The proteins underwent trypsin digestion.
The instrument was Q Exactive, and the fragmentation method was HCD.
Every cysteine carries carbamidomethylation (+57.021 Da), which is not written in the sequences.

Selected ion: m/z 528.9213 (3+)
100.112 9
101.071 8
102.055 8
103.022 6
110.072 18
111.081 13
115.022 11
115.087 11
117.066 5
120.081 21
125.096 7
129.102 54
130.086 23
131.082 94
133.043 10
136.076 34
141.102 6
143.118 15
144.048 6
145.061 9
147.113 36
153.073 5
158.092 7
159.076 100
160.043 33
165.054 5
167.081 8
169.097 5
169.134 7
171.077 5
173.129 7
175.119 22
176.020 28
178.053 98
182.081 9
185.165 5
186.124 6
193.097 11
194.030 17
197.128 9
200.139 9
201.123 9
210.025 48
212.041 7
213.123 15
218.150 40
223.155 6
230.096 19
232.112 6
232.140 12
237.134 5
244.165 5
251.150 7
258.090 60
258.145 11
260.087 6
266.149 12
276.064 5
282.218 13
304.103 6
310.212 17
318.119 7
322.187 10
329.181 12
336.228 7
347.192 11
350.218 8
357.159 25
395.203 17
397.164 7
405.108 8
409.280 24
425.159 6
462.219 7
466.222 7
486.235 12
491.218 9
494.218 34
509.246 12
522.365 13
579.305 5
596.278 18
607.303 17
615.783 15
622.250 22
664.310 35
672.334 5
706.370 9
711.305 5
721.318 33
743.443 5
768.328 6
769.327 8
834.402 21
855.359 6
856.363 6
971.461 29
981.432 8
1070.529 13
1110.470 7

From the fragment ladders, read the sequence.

Precursor at m/z 528.9213 and 3+, hence neutral mass 1583.742 Da.

We read the y series from the C-terminus, starting from water plus a proton (19.018):
y1 147.113: +128.095 = K
y2 218.150: +71.037 = A
y3 347.192: +129.042 = E
y4 462.219: +115.027 = D
y5 622.250: +160.031 = C(+57.02)
y6 721.318: +99.068 = V
y7 834.402: +113.084 = L/I
y8 971.461: +137.059 = H
y9 1070.529: +99.068 = V
Beyond the last y ion, up to the whole peptide (MH+): 514.22 = residues left unassigned

Start at 1.007 (a proton) and follow the b series from the N-terminus:
b2 159.076: +158.069 = a gap that fits A + S, or G + T (order open)
b3 258.145: +99.069 = V

Across the two ladders, b 258.145 to the complement of y 1070.529: 257.08 = a gap that fits C(+57.02) + P, or E + Q (order open)

From these steps alone: <158.069>V<257.08>VHLVCDEAK. L is written for L/I.

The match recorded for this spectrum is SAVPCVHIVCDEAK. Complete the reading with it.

158.069: SA, 158.069 by calculation
257.08: PC[+57.0215], 257.083 by calculation
The whole peptide comes to 1583.744 Da, against 1583.742 measured.

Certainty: high, 99%
Fragment ions:
102.055  Imm-E
110.072  Imm-H
129.102  y1-H2O
130.086  y1-NH3
131.082  a2
133.043  Imm-C(cam)
147.113  y1
159.076  b2
200.139  y2-H2O
201.123  y2-NH3
218.150  y2
258.145  b3
329.181  y3-H2O
347.192  y3
350.218  internal VHI
357.159  internal VPC
397.164  internal CVH
405.108  internal CDE
462.219  y4
486.235  y8(2+)
494.218  internal PCVH
607.303  internal PCVHI
615.783  y10(2+)
622.250  y5
664.310  y11(2+)
706.370  internal PCVHIV
721.318  y6
834.402  y7
971.461  y8
1070.529  y9